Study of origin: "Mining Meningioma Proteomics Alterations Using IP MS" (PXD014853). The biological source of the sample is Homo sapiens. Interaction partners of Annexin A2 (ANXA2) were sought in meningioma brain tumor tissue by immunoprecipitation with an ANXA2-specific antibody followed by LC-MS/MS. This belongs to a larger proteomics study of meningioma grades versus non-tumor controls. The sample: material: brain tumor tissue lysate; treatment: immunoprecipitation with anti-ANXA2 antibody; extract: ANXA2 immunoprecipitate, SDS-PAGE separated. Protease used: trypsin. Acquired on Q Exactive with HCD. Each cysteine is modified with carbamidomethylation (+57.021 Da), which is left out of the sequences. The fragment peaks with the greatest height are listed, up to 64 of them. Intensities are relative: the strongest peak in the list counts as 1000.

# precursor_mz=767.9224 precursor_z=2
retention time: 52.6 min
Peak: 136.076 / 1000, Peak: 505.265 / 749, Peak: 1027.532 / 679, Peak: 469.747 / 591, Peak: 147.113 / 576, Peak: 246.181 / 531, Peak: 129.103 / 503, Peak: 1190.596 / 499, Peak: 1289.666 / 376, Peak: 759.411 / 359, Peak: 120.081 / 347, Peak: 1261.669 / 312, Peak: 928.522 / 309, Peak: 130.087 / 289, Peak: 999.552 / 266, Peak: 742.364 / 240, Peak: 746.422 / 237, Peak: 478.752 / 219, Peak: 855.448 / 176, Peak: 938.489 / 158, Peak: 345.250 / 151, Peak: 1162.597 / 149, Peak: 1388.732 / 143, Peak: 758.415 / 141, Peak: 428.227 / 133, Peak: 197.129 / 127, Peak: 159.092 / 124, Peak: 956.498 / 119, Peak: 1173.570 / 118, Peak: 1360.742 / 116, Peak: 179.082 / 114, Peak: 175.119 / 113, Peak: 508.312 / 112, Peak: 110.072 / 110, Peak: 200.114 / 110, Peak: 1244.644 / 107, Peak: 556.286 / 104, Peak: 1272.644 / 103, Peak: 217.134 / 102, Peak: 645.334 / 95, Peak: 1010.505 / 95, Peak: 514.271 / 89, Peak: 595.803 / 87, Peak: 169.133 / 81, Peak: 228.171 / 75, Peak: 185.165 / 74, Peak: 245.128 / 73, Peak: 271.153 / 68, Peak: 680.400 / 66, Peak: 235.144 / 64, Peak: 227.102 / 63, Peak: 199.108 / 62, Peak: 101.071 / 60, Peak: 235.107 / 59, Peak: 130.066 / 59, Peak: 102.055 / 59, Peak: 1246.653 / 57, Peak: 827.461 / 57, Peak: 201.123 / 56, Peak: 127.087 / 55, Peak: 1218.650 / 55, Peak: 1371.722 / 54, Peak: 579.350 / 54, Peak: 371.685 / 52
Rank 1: (carb)-RAPSTWLTAYVVK (prob. 35%)
Fragment ions: 147.113 (y1) | 246.181 (y2) | 345.250 (y3) | 508.312 (y4) | 579.350 (y5) | 680.400 (y6) | 200.114 (b1) | 271.153 (b2) | 556.286 (b5) | 742.364 (b6) | 371.685 (b6(2+)) | 855.448 (b7) | 428.227 (b7(2+)) | 956.498 (b8) | 478.752 (b8(2+)) | 1027.532 (b9) | 514.271 (b9(2+)) | 1190.596 (b10) | 595.803 (b10(2+)) | 1289.666 (b11) | 645.334 (b11(2+)) | 1388.732 (b12) | 129.103 (y1-H2O) | 130.087 (y1-NH3) | 228.171 (y2-H2O) | 938.489 (b8-H2O) | 469.747 (b8-H2O(2+)) | 1010.505 (b9-NH3) | 505.265 (b9-H2O(2+)) | 1173.570 (b10-NH3) | 1272.644 (b11-NH3) | 1162.597 (a10) | 1261.669 (a11) | 1360.742 (a12) | 759.411 (parent-NH3(2+)) | 235.107 (internal AY) | 136.076 (imm(Y)) | 159.092 (imm(W))